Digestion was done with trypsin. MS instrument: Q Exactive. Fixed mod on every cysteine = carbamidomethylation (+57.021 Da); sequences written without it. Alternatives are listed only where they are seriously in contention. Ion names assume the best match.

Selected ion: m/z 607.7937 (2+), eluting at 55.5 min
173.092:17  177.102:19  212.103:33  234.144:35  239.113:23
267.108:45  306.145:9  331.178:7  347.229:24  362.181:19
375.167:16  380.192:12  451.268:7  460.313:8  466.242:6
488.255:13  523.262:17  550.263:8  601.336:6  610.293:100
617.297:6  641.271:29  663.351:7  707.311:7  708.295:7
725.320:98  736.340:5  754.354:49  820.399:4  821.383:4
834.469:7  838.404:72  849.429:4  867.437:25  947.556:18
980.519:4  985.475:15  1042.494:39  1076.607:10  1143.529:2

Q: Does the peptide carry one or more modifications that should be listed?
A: None to report.

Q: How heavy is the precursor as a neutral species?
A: Subtract 1.00728 from the m/z and multiply the result by 2: 1213.573 Da.

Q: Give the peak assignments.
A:
ion	m/z
b2	173.092
b3-H2O	212.103
internal-TGF	306.145
y3	466.242
y4	523.262
y5	610.293
y6-H2O	707.311
y6-NH3	708.295
y6	725.320
y7-H2O	820.399
y7-NH3	821.383
y7	838.404
y8	985.475
y9	1042.494

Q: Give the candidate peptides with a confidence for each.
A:
- ATGFLDSGYQR	0.99
Further peaks fit a co-eluting peptide: HEITCLILSK, 2+, precursor 607.33. Ions: y2 234.144, b2 267.108, y3 347.229, b3 380.192, y4 460.313, b5 641.271, b6 754.354, y7 834.469, b7 867.437, y8 947.556, b8 980.519, y9 1076.607